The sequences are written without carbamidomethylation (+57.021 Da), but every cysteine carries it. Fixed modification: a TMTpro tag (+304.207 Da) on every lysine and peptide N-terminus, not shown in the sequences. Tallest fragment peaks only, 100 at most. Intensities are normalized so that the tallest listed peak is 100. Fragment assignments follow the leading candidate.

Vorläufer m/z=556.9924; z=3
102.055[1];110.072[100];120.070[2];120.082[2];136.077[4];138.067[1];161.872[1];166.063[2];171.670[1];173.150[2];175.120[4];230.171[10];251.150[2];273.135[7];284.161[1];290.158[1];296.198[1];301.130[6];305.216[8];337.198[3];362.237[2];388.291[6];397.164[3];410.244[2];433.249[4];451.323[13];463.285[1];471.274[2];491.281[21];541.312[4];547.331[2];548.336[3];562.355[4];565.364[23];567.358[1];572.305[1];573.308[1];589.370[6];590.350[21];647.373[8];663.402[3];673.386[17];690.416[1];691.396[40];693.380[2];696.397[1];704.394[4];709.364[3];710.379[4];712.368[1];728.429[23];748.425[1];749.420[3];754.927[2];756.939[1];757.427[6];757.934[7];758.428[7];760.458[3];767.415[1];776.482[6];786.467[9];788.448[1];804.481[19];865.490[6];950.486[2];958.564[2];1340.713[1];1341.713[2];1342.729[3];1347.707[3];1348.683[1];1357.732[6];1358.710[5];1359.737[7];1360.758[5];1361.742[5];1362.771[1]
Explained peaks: 451.323: y1 +K | 565.364: y2 +N | 728.429: y3 +Y | 865.490: y4 +H | 433.249: y4^2 | 362.237: b1 +G | 491.281: b2 +E | 590.350: b3 +V | 691.396: b4 +T | 804.481: b5 +I | 471.274: b6^2 +H | 548.336: y2-NH3 | 673.386: b4-H2O | 786.467: b5-H2O | 463.285: a2 | 562.355: a3 | 663.402: a4 | 776.482: a5 | 251.150: internal-IH | 273.135: internal-HY-CO | 301.130: internal-HY | 102.055: imm(E) | 110.072: imm(H) | 136.077: imm(Y) | 305.216: cleaved tag
Top hit: GEVTIHYNK
Reliability: 0.99
PTMs: only the fixed ones; Formula: C63[13C]14H123N15[15N]4O21; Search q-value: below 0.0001; Precursor neutral mass: 1667.955 Da

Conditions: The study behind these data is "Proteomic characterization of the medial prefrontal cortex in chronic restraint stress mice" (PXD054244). The sample was obtained from Mus musculus. Protease for the digest: trypsin. The mass spectrometer used for acquisition was Orbitrap Fusion Lumos.